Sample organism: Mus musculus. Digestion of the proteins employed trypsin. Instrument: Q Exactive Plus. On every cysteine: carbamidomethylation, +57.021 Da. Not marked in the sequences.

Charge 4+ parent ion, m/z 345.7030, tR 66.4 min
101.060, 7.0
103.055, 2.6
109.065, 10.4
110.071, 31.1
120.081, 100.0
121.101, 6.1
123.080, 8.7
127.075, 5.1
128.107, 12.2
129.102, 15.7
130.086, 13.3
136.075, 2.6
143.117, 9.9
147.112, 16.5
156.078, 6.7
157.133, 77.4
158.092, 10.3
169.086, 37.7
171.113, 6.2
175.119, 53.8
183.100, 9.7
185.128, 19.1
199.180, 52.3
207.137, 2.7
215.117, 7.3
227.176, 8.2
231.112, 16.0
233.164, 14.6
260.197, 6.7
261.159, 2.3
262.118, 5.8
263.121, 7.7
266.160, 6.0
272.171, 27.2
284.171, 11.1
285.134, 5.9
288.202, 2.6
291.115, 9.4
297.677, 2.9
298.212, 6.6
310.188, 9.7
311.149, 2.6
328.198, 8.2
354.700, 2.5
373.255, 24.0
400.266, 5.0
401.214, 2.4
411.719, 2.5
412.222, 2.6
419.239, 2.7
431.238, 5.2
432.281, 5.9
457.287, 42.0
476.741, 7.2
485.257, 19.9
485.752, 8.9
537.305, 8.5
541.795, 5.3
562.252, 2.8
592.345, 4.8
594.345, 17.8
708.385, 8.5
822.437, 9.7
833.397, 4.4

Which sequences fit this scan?
AILIFNNHGKPR [99%]

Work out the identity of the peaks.
110.07 = immonium H, 120.08 = immonium F, 157.13 = a2, 158.09 = y1-NH3, 175.12 = y1, 185.13 = b2, 199.18 = int(IL-CO), 227.18 = int(IL), 233.16 = int(IF-CO), 261.16 = int(IF), 262.12 = int(FN), 272.17 = y2, 297.68 = y5²⁺, 298.21 = b3, 354.70 = y6²⁺, 400.27 = y3, 411.72 = y7²⁺, 412.22 = y7²⁺ M+1, 457.29 = y4, 476.74 = y8-NH3²⁺, 485.26 = y8²⁺, 541.80 = y9²⁺, 594.35 = y5, 708.39 = y6, 822.44 = y7

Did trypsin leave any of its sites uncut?
The peptide contains none.